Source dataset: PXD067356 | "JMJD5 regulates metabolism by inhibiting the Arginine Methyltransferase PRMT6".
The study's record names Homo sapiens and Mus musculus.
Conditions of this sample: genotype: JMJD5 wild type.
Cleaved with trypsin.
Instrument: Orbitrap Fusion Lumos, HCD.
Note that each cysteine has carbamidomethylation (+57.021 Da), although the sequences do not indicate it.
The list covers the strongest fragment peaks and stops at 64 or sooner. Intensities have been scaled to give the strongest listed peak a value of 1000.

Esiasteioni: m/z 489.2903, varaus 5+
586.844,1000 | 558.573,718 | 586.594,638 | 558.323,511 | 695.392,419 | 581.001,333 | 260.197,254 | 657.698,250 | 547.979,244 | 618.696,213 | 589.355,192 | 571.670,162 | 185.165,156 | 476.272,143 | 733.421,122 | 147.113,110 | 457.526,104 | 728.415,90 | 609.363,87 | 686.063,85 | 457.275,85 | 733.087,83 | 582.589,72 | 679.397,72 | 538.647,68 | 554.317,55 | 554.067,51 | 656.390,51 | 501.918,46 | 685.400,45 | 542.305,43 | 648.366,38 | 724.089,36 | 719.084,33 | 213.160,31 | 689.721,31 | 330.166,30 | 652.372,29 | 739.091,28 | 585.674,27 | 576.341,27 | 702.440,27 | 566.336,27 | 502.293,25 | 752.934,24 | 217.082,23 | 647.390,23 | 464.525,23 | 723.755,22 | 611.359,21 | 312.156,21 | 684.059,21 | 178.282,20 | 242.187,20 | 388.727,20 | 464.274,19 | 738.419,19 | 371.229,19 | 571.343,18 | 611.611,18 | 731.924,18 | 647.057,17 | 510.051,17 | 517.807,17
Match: VLYQRAPRNIHRHVILSEIK
How sure: firm, 99%
Calculated mass: 2441.4132 Da
Error: +0.8 ppm
Cleavages seen: 11 of 19
Observed mass: 2441.415 Da
Order taken from the database: V1-L2, Y3-Q4, R5-A6, P7-R12
Assigned peaks: {"147.11": "y1", "260.20": "y2", "476.27": "y4", "589.36": "y5", "702.44": "y6", "571.34": "y14+++", "647.06": "y16+++", "213.16": "b2", "752.93": "b12++", "502.29": "b12+++", "547.98": "b13+++", "581.00": "b14+++", "618.70": "b15+++", "656.39": "b16+++", "685.40": "b17+++", "728.42": "b18+++", "242.19": "y2-H2O", "371.23": "y3-H2O", "185.17": "a2", "611.36": "precursor++++", "312.16": "internal LSE-H2O", "330.17": "internal LSE", "611.61": "precursor++++ M+1", "647.39": "y16+++ M+1"}